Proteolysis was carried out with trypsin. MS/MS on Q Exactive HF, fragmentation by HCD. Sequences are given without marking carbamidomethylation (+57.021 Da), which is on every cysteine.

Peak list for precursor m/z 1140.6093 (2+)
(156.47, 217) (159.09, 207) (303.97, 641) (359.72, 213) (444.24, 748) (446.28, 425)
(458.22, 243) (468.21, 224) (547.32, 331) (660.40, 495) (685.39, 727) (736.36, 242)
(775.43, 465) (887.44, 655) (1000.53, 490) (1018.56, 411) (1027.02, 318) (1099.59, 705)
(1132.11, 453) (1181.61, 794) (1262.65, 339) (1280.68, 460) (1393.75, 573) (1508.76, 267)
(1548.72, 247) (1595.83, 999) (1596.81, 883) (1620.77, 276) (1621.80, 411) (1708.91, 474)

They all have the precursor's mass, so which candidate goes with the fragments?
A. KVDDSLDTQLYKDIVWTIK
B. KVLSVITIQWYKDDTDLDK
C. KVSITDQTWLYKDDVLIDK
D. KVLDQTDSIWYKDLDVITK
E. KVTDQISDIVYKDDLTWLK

Choice E, KVTDQISDIVYKDDLTWLK.

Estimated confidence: secure, 99%
What each peak is:
y_3 +WLK: 446.28
y_4 +T: 547.32
y_5 +L: 660.40
y_6 +D: 775.43
y_8 +KD: 1018.56
y_9 +Y: 1181.61
y_10 +V: 1280.68
y_13 +SDI: 1595.83
y_14 +I: 1708.91
y_17 2+ +TDQ: 1027.02
b_4: 444.24
b_6 +QI: 685.39
b_8 +SD: 887.44
b_9 +I: 1000.53
b_10 +V: 1099.59
b_11 +Y: 1262.65
internal TDQI: 458.22
immonium W: 159.09